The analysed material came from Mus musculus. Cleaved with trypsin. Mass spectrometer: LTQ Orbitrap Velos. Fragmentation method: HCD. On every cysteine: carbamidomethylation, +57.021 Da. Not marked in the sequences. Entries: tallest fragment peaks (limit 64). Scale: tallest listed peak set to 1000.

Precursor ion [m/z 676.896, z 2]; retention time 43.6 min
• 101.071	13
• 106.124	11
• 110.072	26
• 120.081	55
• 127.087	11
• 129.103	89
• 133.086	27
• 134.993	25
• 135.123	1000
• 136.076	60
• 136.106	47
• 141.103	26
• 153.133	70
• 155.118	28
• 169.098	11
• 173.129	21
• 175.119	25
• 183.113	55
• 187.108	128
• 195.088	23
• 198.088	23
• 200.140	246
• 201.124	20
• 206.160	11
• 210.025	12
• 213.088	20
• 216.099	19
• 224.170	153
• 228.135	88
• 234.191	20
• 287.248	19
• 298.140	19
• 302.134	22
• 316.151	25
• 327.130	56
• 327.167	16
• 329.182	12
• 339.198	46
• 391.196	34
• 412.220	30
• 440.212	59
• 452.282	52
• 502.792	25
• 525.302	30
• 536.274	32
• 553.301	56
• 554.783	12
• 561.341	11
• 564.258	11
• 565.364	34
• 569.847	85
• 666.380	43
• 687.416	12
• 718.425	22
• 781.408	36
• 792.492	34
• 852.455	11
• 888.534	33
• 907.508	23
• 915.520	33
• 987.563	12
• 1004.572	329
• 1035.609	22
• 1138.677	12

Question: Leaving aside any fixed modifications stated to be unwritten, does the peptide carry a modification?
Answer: Yes, the peptide carries a heavy SILAC label on K3 and a heavy SILAC label on K12.

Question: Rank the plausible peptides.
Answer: DVK[Label:13C(6)]PDNLLLDAK[Label:13C(6)] - almost certain, 99%

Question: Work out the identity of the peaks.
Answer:
- y1-H2O, 135.12
- y1-NH3, 136.11
- y1, 153.13
- a2, 187.11
- y2-H2O, 206.16
- y2, 224.17
- internal PDN, 327.13
- y3, 339.20
- internal PDNL, 440.21
- y4, 452.28
- y9 2+, 502.79
- internal PDNLL, 553.30
- y5, 565.36
- y10 2+, 569.85
- internal PDNLLL, 666.38
- y7, 792.49
- y9, 1004.57

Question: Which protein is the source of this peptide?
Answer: Serine/threonine-protein kinase 38-like (Stk38l, Q7TSE6), residues 213 to 224.

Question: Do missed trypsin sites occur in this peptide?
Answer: Zero.

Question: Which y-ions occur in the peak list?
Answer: y1, y2, y3, y4, y5, y7, y9 and y10.

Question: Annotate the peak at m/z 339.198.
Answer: mz=339.198; ion=y3; description=the last 3 residues (DAK), charge 1+